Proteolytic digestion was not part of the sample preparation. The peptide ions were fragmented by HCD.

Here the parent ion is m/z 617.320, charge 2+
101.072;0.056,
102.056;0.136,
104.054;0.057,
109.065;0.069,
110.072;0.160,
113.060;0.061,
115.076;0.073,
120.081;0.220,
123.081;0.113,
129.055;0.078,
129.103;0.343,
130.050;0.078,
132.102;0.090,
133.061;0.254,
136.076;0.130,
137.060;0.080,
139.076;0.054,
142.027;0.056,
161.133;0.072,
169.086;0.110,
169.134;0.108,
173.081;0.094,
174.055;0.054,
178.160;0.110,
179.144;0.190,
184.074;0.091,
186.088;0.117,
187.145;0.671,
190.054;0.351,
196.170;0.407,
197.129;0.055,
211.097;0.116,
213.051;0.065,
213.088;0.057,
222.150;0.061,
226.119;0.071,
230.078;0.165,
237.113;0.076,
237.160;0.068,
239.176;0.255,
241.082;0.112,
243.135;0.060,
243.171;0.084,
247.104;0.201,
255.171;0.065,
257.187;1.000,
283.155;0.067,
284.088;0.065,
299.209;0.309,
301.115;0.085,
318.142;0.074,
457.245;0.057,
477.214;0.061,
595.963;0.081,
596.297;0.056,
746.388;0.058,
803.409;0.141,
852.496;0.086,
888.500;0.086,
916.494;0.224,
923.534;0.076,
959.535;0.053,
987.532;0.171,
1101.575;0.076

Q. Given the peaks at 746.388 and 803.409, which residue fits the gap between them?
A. Measured gap 57.021 versus residue mass 57.021: a match to glycine (G).

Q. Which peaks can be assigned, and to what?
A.
imm M: 104.054
y1: 133.061
b1: 190.054
y2-NH3: 230.078
y2: 247.104
y3-NH3: 301.115
y3: 318.142
y9-H2O++: 457.245
b6: 746.388
b7: 803.409
b8-CH4SO: 852.496
a8: 888.500
b8: 916.494
b9-CH4SO: 923.534
a9: 959.535
b9: 987.532
b10: 1101.575

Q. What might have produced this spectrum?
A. (+42.01)-M(+15.99)LSRLSGLANN (very high)